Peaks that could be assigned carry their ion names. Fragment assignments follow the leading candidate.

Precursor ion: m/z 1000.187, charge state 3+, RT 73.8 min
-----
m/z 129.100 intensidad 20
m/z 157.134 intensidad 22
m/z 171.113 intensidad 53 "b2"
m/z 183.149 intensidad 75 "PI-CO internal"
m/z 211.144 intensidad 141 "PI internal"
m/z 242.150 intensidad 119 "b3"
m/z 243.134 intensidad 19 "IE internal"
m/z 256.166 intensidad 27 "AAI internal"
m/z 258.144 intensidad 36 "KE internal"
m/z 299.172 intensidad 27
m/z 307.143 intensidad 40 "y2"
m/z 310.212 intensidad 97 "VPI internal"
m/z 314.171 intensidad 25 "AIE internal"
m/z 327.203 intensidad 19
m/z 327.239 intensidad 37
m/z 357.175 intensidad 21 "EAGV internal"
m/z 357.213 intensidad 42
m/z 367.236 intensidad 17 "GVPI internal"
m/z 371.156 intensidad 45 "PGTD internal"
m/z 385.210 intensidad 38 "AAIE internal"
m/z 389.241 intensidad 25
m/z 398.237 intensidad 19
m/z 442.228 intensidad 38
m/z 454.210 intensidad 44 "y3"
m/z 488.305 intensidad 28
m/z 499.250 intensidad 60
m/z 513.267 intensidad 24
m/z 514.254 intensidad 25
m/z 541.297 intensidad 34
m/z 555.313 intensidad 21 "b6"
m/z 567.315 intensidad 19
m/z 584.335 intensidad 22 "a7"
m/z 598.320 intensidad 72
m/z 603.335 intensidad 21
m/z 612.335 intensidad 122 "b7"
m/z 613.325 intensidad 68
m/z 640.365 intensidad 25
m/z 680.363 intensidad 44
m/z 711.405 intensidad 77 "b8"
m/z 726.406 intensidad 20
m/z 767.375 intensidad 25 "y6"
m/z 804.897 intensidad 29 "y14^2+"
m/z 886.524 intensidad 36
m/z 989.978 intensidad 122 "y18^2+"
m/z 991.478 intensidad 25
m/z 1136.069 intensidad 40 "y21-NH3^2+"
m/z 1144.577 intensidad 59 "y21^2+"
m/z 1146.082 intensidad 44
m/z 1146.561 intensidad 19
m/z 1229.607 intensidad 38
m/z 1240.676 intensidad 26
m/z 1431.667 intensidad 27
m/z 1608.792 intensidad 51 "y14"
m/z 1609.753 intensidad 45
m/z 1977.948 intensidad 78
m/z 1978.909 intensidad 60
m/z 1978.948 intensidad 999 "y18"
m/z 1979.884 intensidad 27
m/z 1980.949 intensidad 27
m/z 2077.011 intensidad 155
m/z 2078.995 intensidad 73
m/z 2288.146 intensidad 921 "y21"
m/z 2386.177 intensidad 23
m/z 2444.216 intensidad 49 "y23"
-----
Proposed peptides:
#1 VAAIEAGVPIVPGTDGPVTTKEEALEFC[Carbamidomethyl]K: 90%
Chemical formula: C133H216N32O44S
Share of listed intensity explained: 71%
Backbone bonds with an ion: 10 of 28
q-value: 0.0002
Source protein: Pyruvate carboxylase (Pcb, Q0E9E2)
Taxon: Drosophila melanogaster
Precursor neutral mass: 2997.539 Da

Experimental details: The sample was sourced from Drosophila melanogaster. Recorded for this sample: strain: w1118; material: sperm from seminal vesicles; time: 7 days old; medium: cornmeal medium. Cleavage enzyme: trypsin. Source instrument: Q Exactive.